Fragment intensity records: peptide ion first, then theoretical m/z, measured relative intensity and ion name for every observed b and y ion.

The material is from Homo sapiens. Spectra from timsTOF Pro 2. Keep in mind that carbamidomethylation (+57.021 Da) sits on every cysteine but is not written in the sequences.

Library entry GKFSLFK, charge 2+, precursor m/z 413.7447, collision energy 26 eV
294.181 53 y2
333.192 15 b3
407.265 31 y3
420.224 13 b4
494.297 100 y4
533.308 6 b5
641.366 72 y5
680.377 34 b6
769.461 15 y6

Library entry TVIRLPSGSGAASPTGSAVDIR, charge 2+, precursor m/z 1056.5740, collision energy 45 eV
288.203 55 y2
470.309 18 b4
1073.559 71 y11
1110.627 100 b12
1201.617 56 y13

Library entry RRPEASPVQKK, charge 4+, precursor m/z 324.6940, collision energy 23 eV
270.156 100 b4^2
275.208 59 y2
305.675 83 b5^2
349.191 69 b6^2
539.305 66 b4
610.342 54 b5

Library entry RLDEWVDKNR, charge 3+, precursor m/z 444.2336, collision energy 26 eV
385.219 15 b3
417.257 55 y3
514.262 36 b4
531.254 35 y8^2
532.284 75 y4
631.352 100 y5

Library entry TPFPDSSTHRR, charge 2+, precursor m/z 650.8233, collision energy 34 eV
346.176 67 b3
443.229 88 b4
558.256 100 b5
743.391 32 y6
955.470 36 y8

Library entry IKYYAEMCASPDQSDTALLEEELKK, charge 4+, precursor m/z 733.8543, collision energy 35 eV
388.292 38 y3
405.250 30 b3
517.334 15 y4
568.313 79 b4
646.377 57 y5
688.369 14 y12^2
768.393 12 b6
858.439 100 y15^2
899.433 16 b7
937.473 12 y17^2
1001.588 69 y8
1017.488 56 y18^2
1059.464 14 b8
1173.672 26 y10
1217.533 12 b10
1288.699 40 y11
1375.731 12 y12

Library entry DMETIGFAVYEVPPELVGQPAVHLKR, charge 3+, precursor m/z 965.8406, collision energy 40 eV
247.075 52 b2
303.214 25 y2
376.117 50 b3
477.165 75 b4
503.301 25 y9^2
553.357 19 y4
590.249 36 b5
647.271 25 b6
722.425 16 y13^2
770.952 82 y14^2
794.339 40 b7
820.486 48 y15^2
820.515 52 y7
865.376 38 b8
885.007 100 y16^2
964.444 8 b9
966.539 64 y17^2
1005.595 36 y9
1016.073 58 y18^2
1051.591 29 y19^2
1125.126 41 y20^2
1127.508 50 b10
1153.636 71 y21^2
1210.178 45 y22^2
1217.748 8 y11
1240.612 38 b23^2
1256.550 37 b11
1260.702 33 y23^2
1325.224 8 y24^2
1443.843 17 y13
1540.896 45 y14

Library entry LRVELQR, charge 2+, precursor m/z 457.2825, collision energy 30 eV
270.192 17 b2
303.178 21 y2
416.262 52 y3
498.303 86 b4
611.388 24 b5
644.373 100 y5
739.446 10 b6

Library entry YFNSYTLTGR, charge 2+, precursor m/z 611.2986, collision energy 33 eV
425.182 85 b3
446.272 100 y4
547.320 74 y5
710.383 92 y6
797.415 13 y7
911.458 58 y8
1058.526 52 y9

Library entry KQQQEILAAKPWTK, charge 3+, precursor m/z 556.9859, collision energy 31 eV
401.235 100 y7^2
434.240 86 y3
513.278 27 b4
531.293 27 y4
578.840 31 y10^2
642.321 65 b5
659.388 29 y5
730.425 45 y6
755.405 18 b6
801.462 31 y7
914.546 78 y8

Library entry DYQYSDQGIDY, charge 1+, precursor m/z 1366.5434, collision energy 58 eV
297.108 25 y2
407.156 58 b3
410.192 8 y3
467.214 8 y4
570.219 45 b4
595.272 100 y5
657.251 72 b5
710.299 45 y6
772.278 93 b6
797.331 63 y7
900.337 50 b7
957.358 60 b8
960.395 43 y8
1070.443 90 b9
1088.453 35 y9
1185.469 60 b10

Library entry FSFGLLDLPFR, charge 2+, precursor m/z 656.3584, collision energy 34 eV
322.187 41 y2
419.240 16 y3
439.198 44 b4
532.324 76 y4
552.282 7 b5
647.351 100 y5
760.435 94 y6
873.519 25 y7
930.541 67 y8
1077.609 54 y9
1164.641 16 y10

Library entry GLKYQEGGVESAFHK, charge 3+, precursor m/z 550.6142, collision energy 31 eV
284.172 42 y2
295.158 53 y5^2
299.208 12 b3
417.211 19 b8^2
431.240 40 y3
437.725 24 y8^2
462.271 33 b4
502.277 32 y4
531.267 18 b10^2
589.309 56 y5
590.330 19 b5
718.352 100 y6
719.372 28 b6
740.365 17 y13^2
776.394 5 b7
817.420 30 y7
833.415 29 b8
874.442 13 y8
931.463 31 y9
932.484 35 b9
1060.506 29 y10
1061.526 6 b10
1188.564 16 y11
1366.664 6 b13